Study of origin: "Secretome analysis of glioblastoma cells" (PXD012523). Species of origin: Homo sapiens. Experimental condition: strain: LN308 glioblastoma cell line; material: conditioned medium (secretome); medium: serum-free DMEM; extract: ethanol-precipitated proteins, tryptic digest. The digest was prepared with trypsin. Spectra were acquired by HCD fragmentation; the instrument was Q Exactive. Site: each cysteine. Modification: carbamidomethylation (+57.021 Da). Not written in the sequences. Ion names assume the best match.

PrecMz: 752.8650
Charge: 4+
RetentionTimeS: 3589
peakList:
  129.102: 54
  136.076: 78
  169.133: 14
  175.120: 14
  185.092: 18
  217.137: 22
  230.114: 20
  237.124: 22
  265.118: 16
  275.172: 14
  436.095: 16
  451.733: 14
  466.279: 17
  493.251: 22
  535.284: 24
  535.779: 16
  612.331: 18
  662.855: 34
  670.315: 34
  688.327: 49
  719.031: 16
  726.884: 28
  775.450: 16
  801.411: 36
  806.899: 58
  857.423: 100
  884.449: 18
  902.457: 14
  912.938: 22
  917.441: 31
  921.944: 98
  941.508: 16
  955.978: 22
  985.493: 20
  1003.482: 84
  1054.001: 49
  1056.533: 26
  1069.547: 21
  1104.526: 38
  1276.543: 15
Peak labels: y14++ = 857.42, y15++ = 921.94, y16++ = 1003.48, immonium Y = 136.08, y13++ = 806.90, y17++ = 1054.00, b7 = 688.33, y18++ = 1104.53, b8 = 801.41, b7-H2O = 670.32, y11++ = 662.86, y12++ = 726.88, y15-H2O++ = 912.94, internal TY-CO = 237.12, b10-H2O++ = 493.25, internal QT = 230.11, b10-H2O = 985.49, internal SP = 185.09, y10++ = 612.33, b9-H2O = 884.45, y8++ = 466.28, y7 = 775.45, internal TY = 265.12, y1 = 175.12, b9 = 902.46, b9++ = 451.73
Sequences that fit: {"KNSSPSSITTYETCQTYERPIAFTAR": "very strong, 99%"}
Elemental formula: C129H202N36O45S; Precursor error: -1.2 ppm; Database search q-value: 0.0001; From protein: Signal peptide, CUB and EGF-like domain-containing protein 3 (SCUBE3, Q8IX30); Protein positions: 865-890